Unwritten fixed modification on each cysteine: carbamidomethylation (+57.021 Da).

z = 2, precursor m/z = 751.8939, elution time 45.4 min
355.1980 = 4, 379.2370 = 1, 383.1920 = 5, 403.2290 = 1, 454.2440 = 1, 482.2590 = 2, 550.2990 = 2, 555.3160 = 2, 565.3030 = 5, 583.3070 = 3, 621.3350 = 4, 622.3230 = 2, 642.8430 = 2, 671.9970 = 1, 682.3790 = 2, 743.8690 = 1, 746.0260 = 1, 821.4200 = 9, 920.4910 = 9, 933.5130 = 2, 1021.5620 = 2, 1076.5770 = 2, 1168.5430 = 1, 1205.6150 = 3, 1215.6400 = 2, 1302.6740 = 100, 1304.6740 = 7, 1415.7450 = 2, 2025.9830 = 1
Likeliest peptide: SLPEGVVAEAFIDR (prob. 0.99)
Formula: C67H107N17O22
Theoretical neutral mass: 1501.7777 Da
Peak identities: 403.2290 [y3] | 550.2990 [y4] | 621.3350 [y5] | 821.4200 [y7] | 920.4910 [y8] | 1076.5770 [y10] | 1205.6150 [y11] | 1302.6740 [y12] | 1415.7450 [y13] | 583.3070 [b6] | 682.3790 [b7] | 642.8430 [y12-H2O^2+] | 565.3030 [b6-H2O] | 555.3160 [a6] | 383.1920 [int. PEGV] | 482.2590 [int. PEGVV]

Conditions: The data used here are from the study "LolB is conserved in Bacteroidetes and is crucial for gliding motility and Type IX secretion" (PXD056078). Material from Flavobacterium johnsoniae was analysed. Membranes pelleted by ultracentrifugation, inner membrane solubilized with N-lauroylsarcosine; FASP trypsin digestion; nanoElute2 60 min gradient, C18 25 cm column; timsTOF Pro PASEF; PEAKS label-free quantification. The proteins underwent trypsin digestion. Which instrument? timsTOF Pro.